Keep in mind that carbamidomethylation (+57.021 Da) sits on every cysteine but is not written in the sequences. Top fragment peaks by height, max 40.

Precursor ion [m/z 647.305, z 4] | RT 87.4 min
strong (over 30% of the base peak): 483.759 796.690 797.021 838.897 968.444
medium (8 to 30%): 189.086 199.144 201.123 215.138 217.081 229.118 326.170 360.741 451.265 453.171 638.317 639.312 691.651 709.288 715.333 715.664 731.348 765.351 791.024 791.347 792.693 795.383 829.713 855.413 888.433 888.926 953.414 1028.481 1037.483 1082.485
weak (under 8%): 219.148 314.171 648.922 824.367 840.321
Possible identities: {"VVDEAHCVSQWGHDFRPDYLR": 0.99}
PTMs: only the fixed ones | Bonds covered: 13 of 20 | Protein match: ATP-dependent DNA helicase Q5 (RECQL5, O94762) | Residues: 155-175 | Order taken from the database: G12-D14, F15-D18, Y19-R21
Peak labels: b_2 at 199.144; b_3 at 314.171; y_3 at 451.265; int DEAH at 453.171; y_7++ at 483.759; y_10++ at 638.317; y_16+++ at 691.651; y_17+++ at 715.333; y_17+++ M+1 at 715.664; y_11++ at 731.348; y_12++ at 795.383; y_19+++ at 796.690; y_19+++ M+1 at 797.021; y_20+++ at 829.713; y_13++ at 838.897; y_14++ at 888.433; y_15++ at 968.444

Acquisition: The sample analysed here came from Homo sapiens. Fragmentation used: HCD.